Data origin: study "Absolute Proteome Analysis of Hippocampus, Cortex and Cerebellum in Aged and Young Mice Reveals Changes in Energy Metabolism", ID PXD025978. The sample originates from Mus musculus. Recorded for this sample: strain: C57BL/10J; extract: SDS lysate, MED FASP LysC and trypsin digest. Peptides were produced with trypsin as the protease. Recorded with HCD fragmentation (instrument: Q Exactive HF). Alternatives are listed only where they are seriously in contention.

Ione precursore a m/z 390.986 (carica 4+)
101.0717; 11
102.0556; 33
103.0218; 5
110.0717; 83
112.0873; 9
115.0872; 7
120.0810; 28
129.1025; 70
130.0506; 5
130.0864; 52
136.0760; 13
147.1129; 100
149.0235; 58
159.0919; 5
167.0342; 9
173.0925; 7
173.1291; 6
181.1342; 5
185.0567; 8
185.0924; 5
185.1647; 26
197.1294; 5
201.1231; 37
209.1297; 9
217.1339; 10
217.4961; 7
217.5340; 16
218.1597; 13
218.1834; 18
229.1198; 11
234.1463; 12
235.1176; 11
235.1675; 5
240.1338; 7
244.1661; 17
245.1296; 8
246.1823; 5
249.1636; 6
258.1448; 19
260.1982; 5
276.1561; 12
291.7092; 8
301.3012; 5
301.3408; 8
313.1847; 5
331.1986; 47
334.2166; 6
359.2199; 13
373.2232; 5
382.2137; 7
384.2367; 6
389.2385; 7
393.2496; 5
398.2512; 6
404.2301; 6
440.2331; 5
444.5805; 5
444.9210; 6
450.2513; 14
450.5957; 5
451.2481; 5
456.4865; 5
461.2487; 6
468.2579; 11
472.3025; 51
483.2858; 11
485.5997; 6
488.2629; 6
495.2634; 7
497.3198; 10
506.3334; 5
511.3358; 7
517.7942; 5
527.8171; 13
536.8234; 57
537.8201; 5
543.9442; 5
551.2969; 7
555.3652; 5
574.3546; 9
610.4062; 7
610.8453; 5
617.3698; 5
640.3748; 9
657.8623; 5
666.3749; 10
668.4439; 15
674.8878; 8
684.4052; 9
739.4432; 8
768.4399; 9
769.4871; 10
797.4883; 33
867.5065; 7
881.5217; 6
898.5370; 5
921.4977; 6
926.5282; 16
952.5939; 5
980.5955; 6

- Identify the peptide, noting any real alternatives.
  IVQRLIEQIHPSK (near certain)

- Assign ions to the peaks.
  147.1129 (y1); 234.1463 (y2); 331.1986 (y3); 468.2579 (y4); 674.8878 (y11 2+); 483.2858 (y12 3+); 497.3198 (b4); 249.1636 (b4 2+); 610.4062 (b5); 980.5955 (b8); 129.1025 (y1-H2O); 130.0864 (y1-NH3); 313.1847 (y3-H2O); 450.2513 (y4-H2O); 666.3749 (y11-NH3 2+); 185.1647 (a2); 952.5939 (a8); 384.2367 (internal VQR); 398.2512 (internal QRL); 511.3358 (internal QRLI); 101.0717 (immonium Q); 102.0556 (immonium E); 110.0717 (immonium H); 112.0873 (immonium R-NH3)

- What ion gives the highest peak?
  The identity of the m/z 147.1129 peak is y1: the last residue (K), charge 1+.